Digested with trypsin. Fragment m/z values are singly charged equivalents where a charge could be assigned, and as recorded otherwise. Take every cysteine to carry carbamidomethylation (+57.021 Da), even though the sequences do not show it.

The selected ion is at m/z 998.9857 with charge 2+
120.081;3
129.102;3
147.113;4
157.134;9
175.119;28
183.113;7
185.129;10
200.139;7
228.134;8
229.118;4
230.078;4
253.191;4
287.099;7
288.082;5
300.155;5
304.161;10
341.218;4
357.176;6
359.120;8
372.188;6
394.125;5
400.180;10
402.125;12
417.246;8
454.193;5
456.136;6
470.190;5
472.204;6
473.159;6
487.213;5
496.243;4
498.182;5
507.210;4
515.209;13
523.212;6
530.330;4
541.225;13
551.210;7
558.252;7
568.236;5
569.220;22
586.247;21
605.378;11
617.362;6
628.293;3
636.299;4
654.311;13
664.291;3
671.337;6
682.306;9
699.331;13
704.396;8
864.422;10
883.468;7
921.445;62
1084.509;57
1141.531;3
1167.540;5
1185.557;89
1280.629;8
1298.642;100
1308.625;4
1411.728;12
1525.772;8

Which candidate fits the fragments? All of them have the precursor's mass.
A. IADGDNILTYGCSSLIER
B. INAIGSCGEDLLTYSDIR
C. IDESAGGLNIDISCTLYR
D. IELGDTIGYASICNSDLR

Choice A, IADGDNILTYGCSSLIER. Matched b and y ion counts: 19 for A, 2 for B, 2 for C and 2 for D.

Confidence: very high
Marked peaks: a2 157.134; y1 175.119; b2 185.129; internal NI-CO 200.139; internal NI 228.134; internal DN 230.078; internal GDN 287.099; internal DGD 288.082; b3 300.155; y2 304.161; internal NIL 341.218; b4 357.176; internal ADGD 359.120; internal GDNI 400.180; internal DGDN 402.125; y3 417.246; b5-H2O 454.193; b5 472.204; y4 530.330; a6 558.252; b6-H2O 568.236; b6-NH3 569.220; b6 586.247; y5 617.362; a7 671.337; b7-NH3 682.306; b7 699.331; y6 704.396; y7 864.422; y8 921.445; y9 1084.509; y10-H2O 1167.540; y10 1185.557; y11-H2O 1280.629; y11 1298.642; y12 1411.728; y13 1525.772